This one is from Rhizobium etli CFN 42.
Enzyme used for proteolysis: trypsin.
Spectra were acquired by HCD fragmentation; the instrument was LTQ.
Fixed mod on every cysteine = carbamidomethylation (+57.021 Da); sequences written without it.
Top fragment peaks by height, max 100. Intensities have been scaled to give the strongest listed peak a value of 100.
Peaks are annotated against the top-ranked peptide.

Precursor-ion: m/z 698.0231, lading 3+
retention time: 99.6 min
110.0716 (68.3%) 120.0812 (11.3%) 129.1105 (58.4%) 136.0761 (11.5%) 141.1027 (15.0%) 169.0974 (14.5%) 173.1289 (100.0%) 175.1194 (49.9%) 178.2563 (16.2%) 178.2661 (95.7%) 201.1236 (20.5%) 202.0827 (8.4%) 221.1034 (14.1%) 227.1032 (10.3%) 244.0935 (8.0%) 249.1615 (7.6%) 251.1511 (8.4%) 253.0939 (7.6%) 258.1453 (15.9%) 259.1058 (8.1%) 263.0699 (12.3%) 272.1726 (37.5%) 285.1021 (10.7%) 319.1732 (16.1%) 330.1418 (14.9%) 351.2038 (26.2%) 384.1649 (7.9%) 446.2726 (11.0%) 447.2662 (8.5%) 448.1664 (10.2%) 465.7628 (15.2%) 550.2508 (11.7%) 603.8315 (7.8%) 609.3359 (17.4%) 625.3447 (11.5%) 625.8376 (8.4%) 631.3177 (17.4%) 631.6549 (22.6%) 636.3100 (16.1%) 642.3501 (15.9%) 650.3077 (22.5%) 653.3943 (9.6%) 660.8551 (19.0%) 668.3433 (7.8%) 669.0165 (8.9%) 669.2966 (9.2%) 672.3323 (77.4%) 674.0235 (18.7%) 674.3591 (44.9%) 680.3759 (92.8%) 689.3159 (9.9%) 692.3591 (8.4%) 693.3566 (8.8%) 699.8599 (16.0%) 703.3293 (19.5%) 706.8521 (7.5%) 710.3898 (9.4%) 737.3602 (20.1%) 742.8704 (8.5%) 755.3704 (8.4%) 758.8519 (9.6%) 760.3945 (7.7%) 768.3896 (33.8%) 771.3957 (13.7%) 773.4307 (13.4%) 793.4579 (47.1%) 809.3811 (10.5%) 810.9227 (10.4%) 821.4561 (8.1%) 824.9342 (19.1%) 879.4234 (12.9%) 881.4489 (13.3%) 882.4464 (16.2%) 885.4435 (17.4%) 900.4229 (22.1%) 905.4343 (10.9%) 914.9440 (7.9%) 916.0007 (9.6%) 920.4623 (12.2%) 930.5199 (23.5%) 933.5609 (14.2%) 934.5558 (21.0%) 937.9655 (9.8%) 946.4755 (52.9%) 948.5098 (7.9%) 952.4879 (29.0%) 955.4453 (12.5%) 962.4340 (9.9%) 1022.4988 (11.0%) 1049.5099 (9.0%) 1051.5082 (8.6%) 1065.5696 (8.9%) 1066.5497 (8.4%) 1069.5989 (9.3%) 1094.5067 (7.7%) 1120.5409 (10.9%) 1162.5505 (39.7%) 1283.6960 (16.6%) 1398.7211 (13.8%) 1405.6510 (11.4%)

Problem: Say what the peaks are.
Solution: 110.07 is immonium H, 136.08 is immonium Y, 173.13 is a2, 175.12 is y1, 201.12 is b2, 244.09 is int(GAD), 258.15 is b3, 446.27 is y4, 465.76 is y8(2+), 609.34 is y5, 631.32 is y18(3+), 631.65 is y18(3+) isotope, 642.35 is y12(2+), 650.31 is b13(2+), 669.02 is y19(3+), 680.38 is y6, 699.86 is y13(2+), 706.85 is b14(2+), 768.39 is y14(2+), 793.46 is y7, 809.38 is b8, 824.93 is y15(2+), 882.45 is y16(2+), 930.52 is y8, 937.97 is y18-NH3(2+), 946.48 is y18(2+), 1162.55 is b12, 1283.70 is y12, 1398.72 is y13

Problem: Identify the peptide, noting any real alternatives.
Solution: SIGADLHDGPAQHIAYASLR, probability 99%